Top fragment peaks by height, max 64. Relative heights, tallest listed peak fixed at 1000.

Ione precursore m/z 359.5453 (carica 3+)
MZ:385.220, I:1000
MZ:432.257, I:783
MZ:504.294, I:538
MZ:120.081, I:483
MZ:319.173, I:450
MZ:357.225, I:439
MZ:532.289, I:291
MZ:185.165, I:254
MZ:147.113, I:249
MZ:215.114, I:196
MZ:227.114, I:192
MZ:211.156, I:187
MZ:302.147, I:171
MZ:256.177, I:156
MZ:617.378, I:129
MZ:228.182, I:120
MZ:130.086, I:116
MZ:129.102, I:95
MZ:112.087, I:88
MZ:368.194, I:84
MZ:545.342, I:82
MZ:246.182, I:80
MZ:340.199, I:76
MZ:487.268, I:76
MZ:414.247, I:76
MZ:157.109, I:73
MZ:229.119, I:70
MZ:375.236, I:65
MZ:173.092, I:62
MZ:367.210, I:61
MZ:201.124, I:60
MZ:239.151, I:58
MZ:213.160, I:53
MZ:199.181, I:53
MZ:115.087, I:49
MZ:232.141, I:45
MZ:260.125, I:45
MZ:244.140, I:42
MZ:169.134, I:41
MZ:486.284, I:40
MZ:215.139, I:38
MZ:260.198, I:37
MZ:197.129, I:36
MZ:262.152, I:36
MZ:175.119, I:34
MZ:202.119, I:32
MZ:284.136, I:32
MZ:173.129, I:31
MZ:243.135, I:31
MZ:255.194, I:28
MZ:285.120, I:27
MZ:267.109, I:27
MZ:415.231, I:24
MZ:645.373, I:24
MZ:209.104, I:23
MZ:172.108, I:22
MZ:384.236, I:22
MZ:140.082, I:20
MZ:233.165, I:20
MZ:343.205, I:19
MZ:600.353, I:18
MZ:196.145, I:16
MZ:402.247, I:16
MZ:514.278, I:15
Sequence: RVEFIISRG
Certainty: confident, 99%
Alternative assignments: none
Elemental formula: C48H81N15O13
Monoisotopic mass: 1075.6138 Da
Mass error: +0.2 ppm
Intensity explained: 70%
Bonds covered: 6 of 8
From protein: OmpA family protein (ompF, D5RC11)
Position in protein: 174-182
Protein's organism: Fusobacterium nucleatum
Observed mass: 1075.614 Da
Residues whose order the peaks leave open: R1-V2, R8-G9
Peak annotations: 232.141 y(2), 319.173 y(3), 432.257 y(4), 545.342 y(5), 256.177 b(2), 385.220 b(3), 532.289 b(4), 645.373 b(5), 215.114 y(2)-NH3, 302.147 y(3)-NH3, 414.247 y(4)-H2O, 415.231 y(4)-NH3, 239.151 b(2)-NH3, 120.081 b(2)-NH3^2, 367.210 b(3)-H2O, 368.194 b(3)-NH3, 514.278 b(4)-H2O, 228.182 a(2), 357.225 a(3), 504.294 a(4), 617.378 a(5), 173.129 int. IS-CO, 201.124 int. IS, 229.119 int. VE, 244.140 int. SR, 112.087 imm. R-NH3

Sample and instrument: The sample comes from Fusobacterium nucleatum subsp. nucleatum ATCC 23726. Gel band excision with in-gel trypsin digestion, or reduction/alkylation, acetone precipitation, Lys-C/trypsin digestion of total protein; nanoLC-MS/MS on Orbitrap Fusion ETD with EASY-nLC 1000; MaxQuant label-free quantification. Experimental condition: strain: ATCC 23726; material: cells; genome: NZ_CP028109.1. Enzymatic digestion was performed using trypsin. For these measurements the instrument was Orbitrap Fusion and fragmentation was done by HCD.